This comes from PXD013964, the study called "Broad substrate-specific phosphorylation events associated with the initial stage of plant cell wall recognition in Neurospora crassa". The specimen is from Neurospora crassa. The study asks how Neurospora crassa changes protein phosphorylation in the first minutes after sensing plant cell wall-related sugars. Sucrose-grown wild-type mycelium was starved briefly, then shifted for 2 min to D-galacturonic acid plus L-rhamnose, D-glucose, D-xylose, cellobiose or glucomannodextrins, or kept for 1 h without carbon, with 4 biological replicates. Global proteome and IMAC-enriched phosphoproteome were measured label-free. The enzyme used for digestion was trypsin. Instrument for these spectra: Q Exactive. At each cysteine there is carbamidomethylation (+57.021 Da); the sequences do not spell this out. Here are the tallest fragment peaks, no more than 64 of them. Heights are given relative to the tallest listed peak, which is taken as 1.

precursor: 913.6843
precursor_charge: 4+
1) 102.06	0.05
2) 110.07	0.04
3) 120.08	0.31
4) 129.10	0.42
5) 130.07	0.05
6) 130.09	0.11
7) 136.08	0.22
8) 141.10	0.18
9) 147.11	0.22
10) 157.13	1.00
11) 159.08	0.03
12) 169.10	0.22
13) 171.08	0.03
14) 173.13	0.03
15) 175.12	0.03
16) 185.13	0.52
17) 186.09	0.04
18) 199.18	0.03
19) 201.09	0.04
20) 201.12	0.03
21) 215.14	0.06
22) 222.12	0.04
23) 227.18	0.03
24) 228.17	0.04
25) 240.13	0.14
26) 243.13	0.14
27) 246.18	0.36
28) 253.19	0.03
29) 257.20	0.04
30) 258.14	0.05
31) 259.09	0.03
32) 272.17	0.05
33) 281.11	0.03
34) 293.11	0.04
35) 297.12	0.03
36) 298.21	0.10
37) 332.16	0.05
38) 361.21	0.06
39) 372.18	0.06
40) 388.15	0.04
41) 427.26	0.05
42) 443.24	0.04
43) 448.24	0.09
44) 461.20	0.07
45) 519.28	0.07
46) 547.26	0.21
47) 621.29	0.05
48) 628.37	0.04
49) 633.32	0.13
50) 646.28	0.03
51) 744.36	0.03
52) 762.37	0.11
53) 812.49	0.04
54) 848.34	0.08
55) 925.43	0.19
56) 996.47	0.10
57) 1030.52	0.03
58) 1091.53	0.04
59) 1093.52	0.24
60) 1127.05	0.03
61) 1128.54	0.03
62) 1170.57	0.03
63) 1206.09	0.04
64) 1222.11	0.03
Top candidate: AILEEKKS[Phospho]FDASAANVRPFSESTPAYENASDVK
Conf.: 95%
Backbone bonds with an ion: 18 of 32 | Source protein: Oligopeptide transporter (NCU09874, Q7S240) | Position in protein: 2-34 | Neutral mass: 3650.708 Da
Annotation: 147.11 y(1) +K; 246.18 y(2) +V; 361.21 y(3) +D; 448.24 y(4) +S; 519.28 y(5) +A; 633.32 y(6) +N; 762.37 y(7) +E; 925.43 y(8) +Y; 996.47 y(9) +A; 1093.52 y(10) +P; 547.26 y(10)++; 1091.53 y(20)++; 1127.05 y(21)++ +A; 1170.57 y(22)++ +S; 1206.09 y(23)++ +A; 185.13 b(2) +AI; 298.21 b(3) +L; 427.26 b(4) +E; 812.49 b(7) +EKK; 621.29 b(10)++ +S[Phospho]FD; 129.10 y(1)-H2O; 130.09 y(1)-NH3; 228.17 y(2)-H2O; 744.36 y(7)-H2O; 157.13 a(2); 141.10 int PA-CO; 159.08 int AS; 169.10 int PA; 186.09 int AN; 199.18 int IL-CO; 215.14 int LE-CO; 227.18 int IL; 240.13 int EK-H2O; 243.13 int LE; 257.20 int KK; 258.14 int EK; 259.09 int EE; 293.11 int YE; 332.16 int PFS; 372.18 int LEE; 388.15 int NASD; 461.20 int PFSE; 646.28 int PAYENA; 102.06 E immonium; 120.08 F immonium; 136.08 Y immonium